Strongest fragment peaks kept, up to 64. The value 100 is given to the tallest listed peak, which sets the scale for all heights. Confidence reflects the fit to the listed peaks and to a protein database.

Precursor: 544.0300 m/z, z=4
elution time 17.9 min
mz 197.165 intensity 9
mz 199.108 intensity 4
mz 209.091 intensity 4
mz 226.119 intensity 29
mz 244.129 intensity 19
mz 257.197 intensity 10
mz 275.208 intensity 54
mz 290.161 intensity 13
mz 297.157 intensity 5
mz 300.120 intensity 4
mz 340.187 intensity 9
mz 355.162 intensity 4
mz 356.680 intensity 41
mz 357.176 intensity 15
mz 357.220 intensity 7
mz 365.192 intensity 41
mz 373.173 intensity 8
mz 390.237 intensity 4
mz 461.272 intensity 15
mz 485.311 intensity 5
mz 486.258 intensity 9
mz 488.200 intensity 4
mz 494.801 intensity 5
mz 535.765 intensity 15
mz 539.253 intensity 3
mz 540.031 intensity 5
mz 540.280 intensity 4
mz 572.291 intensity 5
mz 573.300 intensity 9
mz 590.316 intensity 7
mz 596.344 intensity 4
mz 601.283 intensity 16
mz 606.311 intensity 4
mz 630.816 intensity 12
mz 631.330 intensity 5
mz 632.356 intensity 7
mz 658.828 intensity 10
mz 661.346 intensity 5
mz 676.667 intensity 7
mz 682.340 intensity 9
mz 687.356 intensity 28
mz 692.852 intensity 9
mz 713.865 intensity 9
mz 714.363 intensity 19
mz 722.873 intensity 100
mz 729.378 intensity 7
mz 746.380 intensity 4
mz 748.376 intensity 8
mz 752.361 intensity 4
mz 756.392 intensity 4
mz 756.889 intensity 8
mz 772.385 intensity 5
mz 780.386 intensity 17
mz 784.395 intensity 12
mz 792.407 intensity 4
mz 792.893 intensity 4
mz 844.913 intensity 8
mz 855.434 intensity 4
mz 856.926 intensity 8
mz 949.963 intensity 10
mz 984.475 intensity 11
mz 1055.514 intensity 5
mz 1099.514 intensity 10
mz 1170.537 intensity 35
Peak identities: internal DK (244.129), y_2-H2O (257.197), y_2 (275.208), b_3-NH3 (340.187), internal DKE-H2O (355.162), b_6-NH3++ (356.680), b_6++ (365.192), internal DKE (373.173), y_3 (390.237), y_4 (461.272), b_4 (485.311), internal LDKE (486.258), internal DKEN(+0.98) (488.200), y_10++ (573.300), y_5 (590.316), b_5-H2O (596.344), y_16+++ (606.311), y_11++ (630.816), y_6 (661.346), y_18+++ (682.340), y_12++ (687.356), b_12++ (692.852), y_13-H2O++ (713.865), y_13-NH3++ (714.363), y_13++ (722.873), b_6 (729.378), b_13-NH3++ (748.376), b_13++ (756.889), y_7-NH3 (772.385), y_14++ (780.386), b_14++ (792.407), y_15++ (844.913), b_15++ (856.926), b_17++ (949.963)
Top candidate: KLDKEN(+0.98)ALDRAEQAEADKK (prob. 0.45); alternatively KLDKEN(+0.98)AIDRAEQAEADKK (prob. 0.45)
These differ only by I and L, which have the same mass.

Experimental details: Source organism: Homo sapiens. The technique used to fragment the peptides was HCD.